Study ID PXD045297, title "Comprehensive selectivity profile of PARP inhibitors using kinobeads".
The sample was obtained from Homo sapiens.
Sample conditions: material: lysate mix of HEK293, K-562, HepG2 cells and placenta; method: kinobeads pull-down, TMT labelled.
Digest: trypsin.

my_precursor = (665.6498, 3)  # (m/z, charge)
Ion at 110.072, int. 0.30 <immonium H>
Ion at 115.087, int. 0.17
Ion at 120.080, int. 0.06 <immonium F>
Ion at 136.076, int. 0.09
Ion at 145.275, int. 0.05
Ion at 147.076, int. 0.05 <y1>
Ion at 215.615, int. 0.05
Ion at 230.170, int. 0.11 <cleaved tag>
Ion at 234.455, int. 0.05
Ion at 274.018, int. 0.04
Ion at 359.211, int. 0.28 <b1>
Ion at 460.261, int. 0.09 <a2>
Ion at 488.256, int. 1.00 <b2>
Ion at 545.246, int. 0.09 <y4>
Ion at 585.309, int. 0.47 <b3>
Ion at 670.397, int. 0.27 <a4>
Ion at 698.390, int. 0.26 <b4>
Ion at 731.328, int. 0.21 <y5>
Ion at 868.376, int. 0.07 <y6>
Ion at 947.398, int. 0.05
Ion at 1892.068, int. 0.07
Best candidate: [+229.1629]-EEPIPC[+57.0215]TAHWH[+57.0215]FGQ - 70%
Neutral mass: 1993.928 Da